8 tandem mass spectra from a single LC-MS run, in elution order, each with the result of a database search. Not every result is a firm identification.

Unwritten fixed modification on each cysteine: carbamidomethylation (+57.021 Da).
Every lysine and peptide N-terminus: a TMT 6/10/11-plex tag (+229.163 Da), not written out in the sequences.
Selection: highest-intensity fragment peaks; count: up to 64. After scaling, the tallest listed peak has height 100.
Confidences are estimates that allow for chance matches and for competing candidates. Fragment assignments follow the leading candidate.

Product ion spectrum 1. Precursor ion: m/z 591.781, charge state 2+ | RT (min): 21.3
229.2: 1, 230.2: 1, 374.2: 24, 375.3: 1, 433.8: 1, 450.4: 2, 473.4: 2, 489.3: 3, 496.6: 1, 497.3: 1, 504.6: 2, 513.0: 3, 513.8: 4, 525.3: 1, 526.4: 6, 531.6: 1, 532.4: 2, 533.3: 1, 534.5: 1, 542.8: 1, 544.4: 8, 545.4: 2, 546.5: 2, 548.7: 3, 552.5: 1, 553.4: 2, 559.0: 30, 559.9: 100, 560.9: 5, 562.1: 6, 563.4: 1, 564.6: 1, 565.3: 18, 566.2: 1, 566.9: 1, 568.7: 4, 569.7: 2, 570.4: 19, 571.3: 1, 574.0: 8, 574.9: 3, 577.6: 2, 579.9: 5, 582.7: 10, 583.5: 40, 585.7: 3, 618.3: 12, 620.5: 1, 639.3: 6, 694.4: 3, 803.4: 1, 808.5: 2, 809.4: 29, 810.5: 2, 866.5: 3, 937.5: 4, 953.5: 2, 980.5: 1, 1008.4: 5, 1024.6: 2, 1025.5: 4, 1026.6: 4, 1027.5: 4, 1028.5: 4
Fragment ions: 374.2 (y4), 375.3 (y4 M+1), 489.3 (y5), 565.3 (b3), 566.2 (b3 M+1), 582.7 (precursor-H2O²⁺), 618.3 (y6), 694.4 (b4), 809.4 (b5), 810.5 (b5 M+1), 866.5 (b6), 937.5 (b7), 1008.4 (b8)
Ranked matches:
#1 GYDEN(+0.98)GAAR | 99%
Modifications: deamidation on N5 | Chemical formula: C46[13C]4H76N13[15N]O19 | Matched intensity: 27% | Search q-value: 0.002

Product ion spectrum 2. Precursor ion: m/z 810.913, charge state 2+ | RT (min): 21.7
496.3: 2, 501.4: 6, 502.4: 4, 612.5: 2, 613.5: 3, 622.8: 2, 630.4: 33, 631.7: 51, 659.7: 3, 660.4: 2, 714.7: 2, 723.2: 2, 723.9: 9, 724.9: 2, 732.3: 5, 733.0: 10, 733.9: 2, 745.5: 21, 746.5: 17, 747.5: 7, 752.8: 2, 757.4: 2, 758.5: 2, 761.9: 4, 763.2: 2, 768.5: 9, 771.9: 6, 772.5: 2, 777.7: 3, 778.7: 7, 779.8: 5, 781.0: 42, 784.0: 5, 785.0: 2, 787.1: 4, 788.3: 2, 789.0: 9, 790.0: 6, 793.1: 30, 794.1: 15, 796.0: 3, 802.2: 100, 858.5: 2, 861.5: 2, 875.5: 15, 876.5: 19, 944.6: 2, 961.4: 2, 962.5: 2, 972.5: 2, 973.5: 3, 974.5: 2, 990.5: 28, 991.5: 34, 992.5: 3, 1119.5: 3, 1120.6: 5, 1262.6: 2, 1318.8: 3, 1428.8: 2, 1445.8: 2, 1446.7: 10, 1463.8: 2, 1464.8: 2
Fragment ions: 501.4 (y4), 630.4 (y5), 631.7 (y11²⁺), 745.5 (y6), 858.5 (b6-NH3), 875.5 (b6), 961.4 (y8), 972.5 (b7-H2O), 973.5 (b7-NH3), 974.5 (b7-NH3 M+1), 990.5 (b7), 1119.5 (b8), 1445.8 (b11)
Ranked matches:
#1 EGSRTDDEVVQR selected as M+1 | 99%
Modifications: only the fixed ones | Chemical formula: C62[13C]4H111N20[15N]O26 | Matched intensity: 29% | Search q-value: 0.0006

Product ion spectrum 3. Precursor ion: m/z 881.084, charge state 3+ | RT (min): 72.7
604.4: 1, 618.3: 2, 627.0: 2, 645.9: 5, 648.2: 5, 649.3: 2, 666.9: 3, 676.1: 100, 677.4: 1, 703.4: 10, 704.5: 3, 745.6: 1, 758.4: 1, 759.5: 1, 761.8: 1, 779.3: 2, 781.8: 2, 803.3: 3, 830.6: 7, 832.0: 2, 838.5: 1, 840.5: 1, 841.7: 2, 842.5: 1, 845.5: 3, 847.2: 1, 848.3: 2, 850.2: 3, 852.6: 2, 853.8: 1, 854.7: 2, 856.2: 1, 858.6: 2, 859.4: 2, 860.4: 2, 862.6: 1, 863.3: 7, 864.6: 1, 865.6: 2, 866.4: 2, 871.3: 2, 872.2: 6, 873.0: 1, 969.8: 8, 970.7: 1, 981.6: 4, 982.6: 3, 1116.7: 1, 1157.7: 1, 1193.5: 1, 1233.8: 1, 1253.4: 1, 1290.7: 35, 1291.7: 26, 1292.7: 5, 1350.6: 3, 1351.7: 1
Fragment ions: 645.9 (y12²⁺), 676.1 (b10²⁺), 703.4 (b5 or y13²⁺), 830.6 (b13²⁺), 852.6 (y8), 863.3 (b6), 981.6 (y9), 1290.7 (y12), 1291.7 (y12 M+1), 1350.6 (b10), 1351.7 (b10 M+1)
Ranked matches:
#1 TAGEDCRSEDPPDELGPPLAER selected as M+1 | 90%
Modifications: only the fixed ones | Chemical formula: C106[13C]4H175N30[15N]O42S | Matched intensity: 67% | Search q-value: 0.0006

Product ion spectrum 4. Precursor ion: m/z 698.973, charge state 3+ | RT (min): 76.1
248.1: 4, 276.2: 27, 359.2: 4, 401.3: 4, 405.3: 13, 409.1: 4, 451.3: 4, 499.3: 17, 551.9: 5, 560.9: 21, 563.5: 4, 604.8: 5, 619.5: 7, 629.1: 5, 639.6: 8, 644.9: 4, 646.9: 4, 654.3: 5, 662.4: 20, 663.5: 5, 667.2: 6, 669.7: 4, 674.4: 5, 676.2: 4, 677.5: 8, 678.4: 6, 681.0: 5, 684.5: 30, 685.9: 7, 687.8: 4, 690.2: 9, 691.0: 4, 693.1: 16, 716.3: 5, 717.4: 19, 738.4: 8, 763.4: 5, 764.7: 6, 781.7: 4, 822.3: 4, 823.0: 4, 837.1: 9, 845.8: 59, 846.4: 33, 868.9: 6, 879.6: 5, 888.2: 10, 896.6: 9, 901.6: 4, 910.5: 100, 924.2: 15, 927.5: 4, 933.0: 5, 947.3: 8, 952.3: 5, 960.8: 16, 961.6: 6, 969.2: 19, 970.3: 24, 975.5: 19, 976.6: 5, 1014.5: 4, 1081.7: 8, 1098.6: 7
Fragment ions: 276.2 (y2), 359.2 (b1), 405.3 (y3), 499.3 (b7²⁺), 563.5 (b8²⁺), 662.4 (b4), 663.5 (b4 M+1), 674.4 (y6-H2O), 693.1 (precursor-H2O³⁺), 717.4 (y12²⁺), 763.4 (b5), 837.1 (b13-H2O²⁺), 845.8 (b13²⁺), 868.9 (y15²⁺), 910.5 (b14²⁺), 960.8 (b15²⁺), 970.3 (y8), 1098.6 (y9)
Ranked matches:
#1 ESSETPDQFMTADETR, carrying a sodium ion in place of a proton (+21.982 Da) at an undetermined site | 90%

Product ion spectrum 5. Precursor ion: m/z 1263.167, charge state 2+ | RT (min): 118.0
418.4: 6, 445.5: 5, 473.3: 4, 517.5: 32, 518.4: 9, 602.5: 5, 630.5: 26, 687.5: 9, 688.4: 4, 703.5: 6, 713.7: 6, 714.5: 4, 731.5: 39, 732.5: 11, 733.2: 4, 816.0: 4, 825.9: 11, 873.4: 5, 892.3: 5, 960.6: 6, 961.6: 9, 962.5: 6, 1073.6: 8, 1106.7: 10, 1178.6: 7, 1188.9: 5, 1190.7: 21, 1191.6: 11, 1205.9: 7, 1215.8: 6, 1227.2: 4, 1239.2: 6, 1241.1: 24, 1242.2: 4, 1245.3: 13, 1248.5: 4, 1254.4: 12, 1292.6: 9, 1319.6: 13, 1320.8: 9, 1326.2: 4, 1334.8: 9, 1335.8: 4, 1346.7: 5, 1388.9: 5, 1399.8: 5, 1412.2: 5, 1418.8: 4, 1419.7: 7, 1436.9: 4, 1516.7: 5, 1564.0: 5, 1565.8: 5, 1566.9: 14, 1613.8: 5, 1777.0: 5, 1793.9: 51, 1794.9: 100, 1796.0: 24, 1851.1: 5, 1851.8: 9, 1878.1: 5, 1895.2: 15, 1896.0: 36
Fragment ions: 418.4 (b2), 517.5 (y4 or b3), 602.5 (a4), 630.5 (b4), 703.5 (a5), 713.7 (b5-H2O), 731.5 (b5), 732.5 (b5 M+1), 961.6 (y9), 962.5 (y9 M+1), 1106.7 (b8), 1190.7 (y11), 1191.6 (y11 M+1), 1205.9 (b9), 1319.6 (y12), 1334.8 (b10), 1335.8 (b10 M+1), 1418.8 (y13), 1564.0 (b12), 1565.8 (y14), 1777.0 (y16-NH3), 1793.9 (y16), 1895.2 (y17)
Ranked matches:
#1 STVLTPMFVETQASQGTLQTR selected as M+1 | 85%
Modifications: only the fixed ones | Chemical formula: C106[13C]4H183N28[15N]O36S | Matched intensity: 42% | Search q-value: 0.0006

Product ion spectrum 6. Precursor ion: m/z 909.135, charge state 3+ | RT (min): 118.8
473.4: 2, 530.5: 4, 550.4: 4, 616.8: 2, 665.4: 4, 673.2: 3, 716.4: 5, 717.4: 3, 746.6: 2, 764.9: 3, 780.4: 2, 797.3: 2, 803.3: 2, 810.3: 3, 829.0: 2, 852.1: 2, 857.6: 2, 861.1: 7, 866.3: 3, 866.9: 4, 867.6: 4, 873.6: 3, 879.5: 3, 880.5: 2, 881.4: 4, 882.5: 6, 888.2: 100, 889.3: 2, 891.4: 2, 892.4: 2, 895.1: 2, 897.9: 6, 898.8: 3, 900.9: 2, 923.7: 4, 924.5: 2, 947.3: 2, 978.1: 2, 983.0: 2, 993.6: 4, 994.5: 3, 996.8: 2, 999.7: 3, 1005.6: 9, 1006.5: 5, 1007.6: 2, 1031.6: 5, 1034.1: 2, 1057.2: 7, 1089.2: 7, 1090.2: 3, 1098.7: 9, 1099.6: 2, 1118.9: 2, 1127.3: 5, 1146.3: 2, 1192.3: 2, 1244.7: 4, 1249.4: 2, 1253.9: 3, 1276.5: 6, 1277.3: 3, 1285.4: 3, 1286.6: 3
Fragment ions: 530.5 (y3), 716.4 (y5), 717.4 (y5 M+1), 866.9 (b13²⁺), 879.5 (y6), 993.6 (y7), 994.5 (y7 M+1), 1005.6 (b15²⁺), 1034.1 (b16²⁺), 1098.7 (b17²⁺), 1127.3 (b18²⁺)
Ranked matches:
#1 THFFLNAGN(+0.98)LCNLNYGEGPK | 35%
#2 THFFLN(+0.98)AGNLCNLNYGEGPK | 35%
#3 THFFLNAGNLCN(+0.98)LNYGEGPK | 10%

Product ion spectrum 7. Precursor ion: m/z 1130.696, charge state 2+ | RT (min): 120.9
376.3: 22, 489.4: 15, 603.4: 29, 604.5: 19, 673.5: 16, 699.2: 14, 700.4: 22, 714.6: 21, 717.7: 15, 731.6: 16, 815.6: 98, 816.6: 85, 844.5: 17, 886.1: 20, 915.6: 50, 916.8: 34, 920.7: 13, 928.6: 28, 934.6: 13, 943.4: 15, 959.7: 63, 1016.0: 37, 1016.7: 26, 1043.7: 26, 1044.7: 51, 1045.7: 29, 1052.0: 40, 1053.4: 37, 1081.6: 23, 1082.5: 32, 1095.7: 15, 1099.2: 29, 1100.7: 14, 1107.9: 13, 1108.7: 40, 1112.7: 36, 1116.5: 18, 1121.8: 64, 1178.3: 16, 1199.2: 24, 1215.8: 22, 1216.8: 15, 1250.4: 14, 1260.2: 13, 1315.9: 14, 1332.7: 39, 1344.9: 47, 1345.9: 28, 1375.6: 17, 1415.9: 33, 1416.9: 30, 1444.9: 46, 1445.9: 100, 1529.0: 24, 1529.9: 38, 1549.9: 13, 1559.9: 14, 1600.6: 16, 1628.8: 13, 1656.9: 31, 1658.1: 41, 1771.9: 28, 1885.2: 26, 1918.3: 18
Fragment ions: 376.3 (y1), 489.4 (y2), 603.4 (y3), 700.4 (b2), 731.6 (y4), 815.6 (b3), 844.5 (y5), 886.1 (b12²⁺), 915.6 (y6), 916.8 (y6 M+1), 928.6 (b4), 1044.7 (y7), 1045.7 (y7 M+1), 1215.8 (b7), 1216.8 (b7 M+1), 1344.9 (b8), 1345.9 (b8 M+1), 1415.9 (b9), 1416.9 (b9 M+1), 1444.9 (y11), 1529.0 (b10), 1559.9 (y12), 1656.9 (b11)
Ranked matches:
#1 IKDLSTVEALQNLK selected as M+1 | 99%
Modifications: only the fixed ones | Chemical formula: C93[13C]12H182N21[15N]3O29 | Matched intensity: 39% | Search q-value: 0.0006

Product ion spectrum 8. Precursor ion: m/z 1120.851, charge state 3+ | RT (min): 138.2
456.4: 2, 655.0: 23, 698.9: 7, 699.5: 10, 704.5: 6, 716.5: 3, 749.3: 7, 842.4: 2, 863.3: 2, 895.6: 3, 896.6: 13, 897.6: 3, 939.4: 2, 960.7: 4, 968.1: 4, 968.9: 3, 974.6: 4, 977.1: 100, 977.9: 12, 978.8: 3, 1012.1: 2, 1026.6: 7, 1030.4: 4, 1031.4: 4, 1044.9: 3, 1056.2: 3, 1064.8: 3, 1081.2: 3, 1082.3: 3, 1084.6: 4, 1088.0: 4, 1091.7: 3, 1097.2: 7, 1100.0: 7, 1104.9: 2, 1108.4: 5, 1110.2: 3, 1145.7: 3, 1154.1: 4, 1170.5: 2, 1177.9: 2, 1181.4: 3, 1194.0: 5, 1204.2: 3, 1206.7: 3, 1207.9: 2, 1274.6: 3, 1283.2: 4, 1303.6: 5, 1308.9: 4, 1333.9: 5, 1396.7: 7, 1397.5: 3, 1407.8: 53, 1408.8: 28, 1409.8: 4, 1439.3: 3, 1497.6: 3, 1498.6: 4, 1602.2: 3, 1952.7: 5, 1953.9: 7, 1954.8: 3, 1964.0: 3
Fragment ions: 655.0 (b9²⁺), 749.3 (y13²⁺), 842.4 (y14²⁺), 896.6 (y7), 897.6 (y7 M+1), 974.6 (b6), 977.1 (y17²⁺), 1026.6 (y18²⁺), 1145.7 (b8), 1170.5 (y10), 1308.9 (b9), 1396.7 (y12), 1397.5 (y12 M+1), 1407.8 (b10), 1408.8 (b10 M+1), 1497.6 (y13), 1498.6 (y13 M+1), 1952.7 (y17), 1964.0 (b15)
Ranked matches:
#1 LQLNYLGNYVPN(+0.98)GWTPEGGCGFCNQDR selected as M+1 | 90%
Modifications: deamidation on N12 | Chemical formula: C144[13C]4H216N39[15N]O46S2 | Matched intensity: 61%

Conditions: Sample origin: Homo sapiens. Digested with trypsin. Spectra were acquired by CID fragmentation; the instrument was Orbitrap Fusion Lumos. The fragment scans are low resolution (about ±0.5 m/z).